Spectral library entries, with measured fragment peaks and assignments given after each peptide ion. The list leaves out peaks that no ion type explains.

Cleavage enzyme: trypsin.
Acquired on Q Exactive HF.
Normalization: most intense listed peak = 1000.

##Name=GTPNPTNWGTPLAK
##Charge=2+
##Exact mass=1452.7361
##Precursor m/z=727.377
mass/charge          RelativeIntensity    label
129.102              901                  y1-H2O
130.087              183                  y1-NH3
147.113              224                  y1
159.078              117                  b2
159.092              265                  Imm-W
200.140              133                  y2-H2O
218.150              314                  y2
238.117              114                  b3-H2O
282.182              175                  internal-PLA
313.152              145                  internal-TPN
428.286              1000                 y4
586.355              331                  y6
772.436              239                  y7
886.472              182                  y8
987.529              136                  y9
1084.576             547                  y10
Match confidence: high, 99%